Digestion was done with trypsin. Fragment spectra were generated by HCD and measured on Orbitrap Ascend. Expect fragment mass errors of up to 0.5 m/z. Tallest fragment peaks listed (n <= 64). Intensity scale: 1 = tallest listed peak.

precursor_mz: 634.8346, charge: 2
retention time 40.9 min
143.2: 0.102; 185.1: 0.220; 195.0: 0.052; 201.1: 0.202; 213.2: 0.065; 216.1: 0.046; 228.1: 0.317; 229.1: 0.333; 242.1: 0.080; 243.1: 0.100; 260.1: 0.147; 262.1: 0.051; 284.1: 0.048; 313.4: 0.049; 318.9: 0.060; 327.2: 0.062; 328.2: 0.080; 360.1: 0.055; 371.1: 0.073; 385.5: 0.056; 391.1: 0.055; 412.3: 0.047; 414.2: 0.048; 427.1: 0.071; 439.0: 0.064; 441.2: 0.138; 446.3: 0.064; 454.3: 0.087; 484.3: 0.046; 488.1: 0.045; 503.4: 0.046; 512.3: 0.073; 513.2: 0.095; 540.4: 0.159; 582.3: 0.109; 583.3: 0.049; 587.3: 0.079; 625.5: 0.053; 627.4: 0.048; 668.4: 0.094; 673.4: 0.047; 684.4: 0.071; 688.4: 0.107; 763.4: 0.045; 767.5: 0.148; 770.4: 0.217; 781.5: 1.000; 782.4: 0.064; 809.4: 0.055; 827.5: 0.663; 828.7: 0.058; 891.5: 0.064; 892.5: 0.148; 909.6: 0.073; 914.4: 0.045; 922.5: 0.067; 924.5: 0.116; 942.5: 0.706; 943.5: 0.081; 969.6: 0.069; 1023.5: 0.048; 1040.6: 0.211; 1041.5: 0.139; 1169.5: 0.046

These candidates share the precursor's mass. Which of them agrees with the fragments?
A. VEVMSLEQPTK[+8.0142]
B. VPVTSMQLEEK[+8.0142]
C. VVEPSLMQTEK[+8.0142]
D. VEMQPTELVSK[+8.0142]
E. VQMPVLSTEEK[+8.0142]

D
Ion matches (b and y): 4 for A, 4 for B, 7 for C, 12 for D and 5 for E.

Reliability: 99%
Peak annotations: 201.1 a2, 229.1 b2, 242.1 y2, 360.1 b3, 454.3 y4, 488.1 b4, 668.4 b6-18, 684.4 y6, 763.4 y7-18, 781.5 y7, 782.4 y7 isotope, 891.5 y8-18, 892.5 y8-17, 909.6 y8, 1023.5 y9-17, 1040.6 y9, 1041.5 y9 isotope, 1169.5 y10